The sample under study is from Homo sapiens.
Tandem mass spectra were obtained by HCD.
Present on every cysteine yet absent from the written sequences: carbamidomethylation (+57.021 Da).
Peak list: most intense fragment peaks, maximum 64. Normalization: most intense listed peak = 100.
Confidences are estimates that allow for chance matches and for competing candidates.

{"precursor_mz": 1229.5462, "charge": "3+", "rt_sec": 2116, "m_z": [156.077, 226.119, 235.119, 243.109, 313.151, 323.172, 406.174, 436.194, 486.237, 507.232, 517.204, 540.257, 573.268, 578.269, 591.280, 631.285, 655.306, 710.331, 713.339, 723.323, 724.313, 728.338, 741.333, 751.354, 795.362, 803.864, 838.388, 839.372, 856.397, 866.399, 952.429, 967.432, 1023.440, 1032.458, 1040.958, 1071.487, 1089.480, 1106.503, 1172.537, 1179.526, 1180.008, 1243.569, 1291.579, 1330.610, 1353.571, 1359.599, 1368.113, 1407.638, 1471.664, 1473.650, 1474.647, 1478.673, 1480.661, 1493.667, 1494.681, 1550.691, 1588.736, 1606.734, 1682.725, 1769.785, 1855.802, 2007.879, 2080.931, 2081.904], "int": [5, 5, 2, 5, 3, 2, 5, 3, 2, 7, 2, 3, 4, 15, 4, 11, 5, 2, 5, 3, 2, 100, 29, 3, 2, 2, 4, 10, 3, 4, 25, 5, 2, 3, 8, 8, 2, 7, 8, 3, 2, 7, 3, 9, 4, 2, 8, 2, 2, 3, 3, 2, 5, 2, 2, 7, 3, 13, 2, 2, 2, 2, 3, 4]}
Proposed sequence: SNPHAAYPNPGPSTSQPQSSMGYSATSQQPPQYSH
Probability: 99%
Could also be: none in contention
Modifications: none; Precursor mass error: +1.1 ppm; Bonds covered: 22 of 34; Neutral mass: 3685.617 Da
Identified fragments: 156.077 -> y1 | 243.109 -> y2 | 406.174 -> y3 | 631.285 -> y5 | 728.338 -> y6 | 856.397 -> y7 | 1071.487 -> y9 | 1172.537 -> y10 | 1243.569 -> y11 | 1330.610 -> y12 | 1493.667 -> y13 | 1550.691 -> y14 | 1855.802 -> y17 | 1040.958 -> y19++ | 1368.113 -> y26++ | 1473.650 -> y28++ | 436.194 -> b4 | 507.232 -> b5 | 578.269 -> b6 | 741.333 -> b7 | 838.388 -> b8 | 952.429 -> b9 | 1106.503 -> b11 | 1478.673 -> b15 | 1606.734 -> b16 | 803.864 -> b16++ | 517.204 -> y4-NH3 | 710.331 -> y6-H2O | 839.372 -> y7-NH3 | 967.432 -> y8-NH3 | 1359.599 -> y26-NH3++ | 723.323 -> b7-H2O | 724.313 -> b7-NH3 | 1032.458 -> b10-NH3 | 1089.480 -> b11-NH3 | 795.362 -> b16-NH3++ | 713.339 -> a7 | 226.119 -> QP internal | 235.119 -> PH internal | 313.151 -> SQP internal | 323.172 -> QPP internal | 486.237 -> PPQY internal | 540.257 -> PHAAY internal | 573.268 -> PPQYS internal | 1494.681 -> y13 M+1